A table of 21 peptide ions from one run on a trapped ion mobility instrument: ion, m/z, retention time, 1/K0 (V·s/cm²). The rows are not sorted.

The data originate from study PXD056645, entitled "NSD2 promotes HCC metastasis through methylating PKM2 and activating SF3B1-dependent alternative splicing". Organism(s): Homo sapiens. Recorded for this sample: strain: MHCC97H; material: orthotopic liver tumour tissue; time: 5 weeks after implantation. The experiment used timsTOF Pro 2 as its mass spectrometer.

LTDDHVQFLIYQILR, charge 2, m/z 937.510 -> 1/K0 1.157, RT 58.6 min
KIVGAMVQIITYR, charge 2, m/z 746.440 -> 1/K0 1.025, RT 41.1 min
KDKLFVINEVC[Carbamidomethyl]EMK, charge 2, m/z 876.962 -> 1/K0 1.089, RT 37.0 min
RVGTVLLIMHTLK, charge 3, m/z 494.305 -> 1/K0 0.838, RT 39.8 min
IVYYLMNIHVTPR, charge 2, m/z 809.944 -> 1/K0 1.092, RT 45.7 min
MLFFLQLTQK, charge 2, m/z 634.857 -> 1/K0 0.943, RT 56.9 min
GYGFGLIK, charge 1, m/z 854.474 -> 1/K0 1.315, RT 38.4 min
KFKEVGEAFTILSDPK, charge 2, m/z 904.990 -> 1/K0 1.146, RT 37.5 min
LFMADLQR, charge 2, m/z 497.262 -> 1/K0 0.863, RT 35.3 min
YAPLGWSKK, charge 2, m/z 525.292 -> 1/K0 0.847, RT 23.2 min
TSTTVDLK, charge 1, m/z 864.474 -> 1/K0 1.317, RT 13.6 min
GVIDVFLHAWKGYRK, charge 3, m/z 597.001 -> 1/K0 0.855, RT 51.8 min
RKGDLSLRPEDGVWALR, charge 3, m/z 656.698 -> 1/K0 0.907, RT 33.7 min
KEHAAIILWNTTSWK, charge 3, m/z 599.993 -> 1/K0 0.830, RT 39.5 min
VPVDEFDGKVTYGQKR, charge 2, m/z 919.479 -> 1/K0 1.129, RT 23.6 min
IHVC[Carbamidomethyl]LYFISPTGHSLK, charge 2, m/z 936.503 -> 1/K0 1.211, RT 42.5 min
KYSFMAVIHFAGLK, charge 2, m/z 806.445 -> 1/K0 1.104, RT 48.5 min
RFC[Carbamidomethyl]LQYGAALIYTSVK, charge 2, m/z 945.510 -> 1/K0 1.184, RT 48.8 min
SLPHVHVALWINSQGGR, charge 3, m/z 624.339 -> 1/K0 0.882, RT 38.8 min
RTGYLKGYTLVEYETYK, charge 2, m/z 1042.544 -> 1/K0 1.223, RT 32.6 min
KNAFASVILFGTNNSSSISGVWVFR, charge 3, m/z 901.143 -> 1/K0 1.022, RT 58.3 min